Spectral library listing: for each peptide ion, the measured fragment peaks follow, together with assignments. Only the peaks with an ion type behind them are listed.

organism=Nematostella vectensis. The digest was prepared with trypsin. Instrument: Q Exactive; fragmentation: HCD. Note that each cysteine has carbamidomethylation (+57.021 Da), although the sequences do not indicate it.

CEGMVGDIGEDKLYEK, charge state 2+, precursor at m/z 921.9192
add_peak(129.103, 288) = y1-H2O
add_peak(130.087, 51) = y1-NH3
add_peak(133.043, 73) = a1
add_peak(136.076, 153) = imm Y
add_peak(147.113, 223) = y1
add_peak(258.146, 53) = y2-H2O
add_peak(262.086, 159) = a2
add_peak(276.156, 73) = y2
add_peak(290.081, 314) = b2
add_peak(347.103, 999) = b3
add_peak(439.219, 170) = y3
add_peak(450.150, 168) = a4
add_peak(478.142, 320) = b4
add_peak(549.218, 75) = a5
add_peak(552.297, 74) = y4
add_peak(577.216, 76) = b5
add_peak(680.399, 94) = y5
add_peak(749.259, 59) = b7
add_peak(777.382, 161) = y14²⁺
add_peak(913.405, 53) = precursor-NH3²⁺
add_peak(981.493, 279) = y8
add_peak(1094.572, 236) = y9
add_peak(1209.603, 89) = y10
add_peak(1266.621, 727) = y11
add_peak(1365.700, 460) = y12
add_peak(1404.604, 51) = b13
add_peak(1553.752, 152) = y14
How sure: very high

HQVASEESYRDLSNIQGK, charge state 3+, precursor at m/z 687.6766
add_peak(147.113, 219) = y1
add_peak(159.077, 96) = internal-AS
add_peak(186.124, 161) = y2-H2O
add_peak(187.109, 65) = y2-NH3
add_peak(200.140, 127) = internal-QV-CO
add_peak(202.084, 96) = internal-SN
add_peak(204.135, 746) = y2
add_peak(228.136, 86) = internal-QV
add_peak(242.151, 69) = internal-IQ
add_peak(248.115, 173) = b2-H2O
add_peak(249.099, 501) = b2-NH3
add_peak(266.126, 999) = b2
add_peak(314.182, 176) = y3-H2O
add_peak(315.165, 356) = y3-NH3
add_peak(332.194, 279) = y3
add_peak(347.184, 173) = b3-H2O
add_peak(365.195, 193) = b3
add_peak(436.231, 87) = b4
add_peak(640.834, 70) = y11²⁺
add_peak(641.336, 75) = y11²⁺ isotope
add_peak(646.355, 99) = y6
add_peak(681.668, 119) = precursor-H2O³⁺
add_peak(799.864, 67) = b14-H2O²⁺
add_peak(800.359, 92) = b14-NH3²⁺
add_peak(808.872, 378) = b14²⁺
add_peak(813.396, 103) = y14²⁺
add_peak(848.913, 268) = y15²⁺
add_peak(865.413, 141) = b15²⁺
add_peak(889.942, 95) = y16-NH3²⁺
add_peak(898.449, 658) = y16²⁺
add_peak(929.442, 116) = b16²⁺
add_peak(953.965, 155) = y17-NH3²⁺
add_peak(962.478, 284) = y17²⁺
How sure: very high

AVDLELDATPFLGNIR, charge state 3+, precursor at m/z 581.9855
add_peak(120.081, 394) = imm F
add_peak(143.118, 689) = a2
add_peak(171.114, 336) = b2
add_peak(175.120, 143) = y1
add_peak(201.124, 289) = internal-DL-CO
add_peak(215.139, 130) = internal-LE-CO
add_peak(217.134, 321) = internal-PF-CO
add_peak(229.119, 260) = internal-DL
add_peak(243.135, 117) = internal-LE
add_peak(245.129, 250) = internal-PF
add_peak(286.140, 304) = b3
add_peak(288.205, 32) = y2
add_peak(340.151, 66) = internal-DLE-H2O
add_peak(358.162, 270) = internal-DLE
add_peak(371.230, 59) = a4
add_peak(399.226, 61) = b4
add_peak(402.246, 53) = y3
add_peak(408.742, 374) = y7²⁺
add_peak(429.200, 68) = internal-ELDA
add_peak(459.269, 647) = y4
add_peak(471.249, 71) = internal-DLEL
add_peak(528.270, 90) = b5
add_peak(572.354, 588) = y5
add_peak(641.354, 32) = b6
add_peak(719.422, 330) = y6
add_peak(756.387, 79) = b7
add_peak(816.475, 999) = y7
add_peak(910.458, 31) = b9-H2O
add_peak(917.523, 56) = y8
add_peak(988.563, 33) = y9
add_peak(1085.587, 56) = y10-H2O
add_peak(1103.586, 56) = y10
How sure: very high